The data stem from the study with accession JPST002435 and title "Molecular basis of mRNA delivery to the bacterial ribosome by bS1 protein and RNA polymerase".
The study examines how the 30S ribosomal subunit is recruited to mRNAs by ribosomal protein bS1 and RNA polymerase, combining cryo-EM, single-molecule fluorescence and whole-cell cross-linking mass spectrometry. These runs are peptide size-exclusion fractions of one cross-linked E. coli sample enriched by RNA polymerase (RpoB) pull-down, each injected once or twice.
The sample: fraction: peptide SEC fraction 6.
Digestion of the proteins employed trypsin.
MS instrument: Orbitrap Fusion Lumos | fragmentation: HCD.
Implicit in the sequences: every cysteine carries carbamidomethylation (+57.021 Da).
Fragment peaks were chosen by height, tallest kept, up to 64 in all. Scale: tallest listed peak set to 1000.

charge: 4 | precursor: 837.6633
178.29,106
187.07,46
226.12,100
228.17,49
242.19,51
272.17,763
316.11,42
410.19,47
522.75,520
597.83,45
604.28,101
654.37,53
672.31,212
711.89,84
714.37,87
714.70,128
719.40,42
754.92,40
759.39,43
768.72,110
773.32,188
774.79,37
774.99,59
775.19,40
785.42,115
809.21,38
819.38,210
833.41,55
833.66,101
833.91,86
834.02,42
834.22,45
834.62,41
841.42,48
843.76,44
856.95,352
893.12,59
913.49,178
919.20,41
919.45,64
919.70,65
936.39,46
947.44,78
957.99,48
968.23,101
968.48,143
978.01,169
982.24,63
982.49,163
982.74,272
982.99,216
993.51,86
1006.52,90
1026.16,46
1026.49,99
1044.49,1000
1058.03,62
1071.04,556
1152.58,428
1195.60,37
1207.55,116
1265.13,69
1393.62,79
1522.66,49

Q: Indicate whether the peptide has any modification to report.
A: Yes, the peptide is modified: methylation on E15.

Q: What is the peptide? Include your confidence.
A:
1. VKPIRDEDGLAIDFE[+14.0157]IEGEYPQFGNNDPR | good

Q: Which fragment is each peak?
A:
187.07 int EG
226.12 int PQ
228.17 b2
272.17 y2
316.11 int EGE
410.19 y7²⁺
522.75 y9²⁺
597.83 b11²⁺
604.28 y10²⁺
654.37 b12²⁺
672.31 y6
711.89 b13²⁺
714.37 b19³⁺
714.70 b19³⁺ 13C
768.72 b20³⁺
785.42 b14²⁺
819.38 y7
833.41 precursor-NH3⁴⁺
833.66 precursor-NH3⁴⁺ 13C
833.91 precursor-NH3⁴⁺ 13C2
843.76 b22³⁺
856.95 b15²⁺
913.49 b16²⁺
947.44 y8
978.01 b17²⁺
993.51 b9-NH3
1006.52 b18²⁺
1026.16 b27³⁺
1026.49 b27³⁺ 13C
1044.49 y9
1071.04 b19²⁺
1152.58 b20²⁺
1207.55 y10
1265.13 b22²⁺
1393.62 y12
1522.66 y13

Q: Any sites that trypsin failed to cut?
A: 1, C-terminal to R5.

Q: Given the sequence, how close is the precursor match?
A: +4.0 ppm, based on a calculated m/z of 837.6599.

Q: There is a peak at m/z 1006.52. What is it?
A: For m/z 1006.52, the assignment is b18²⁺: the first 18 residues (VKPIRDEDGLAIDFEIEG), charge 2+.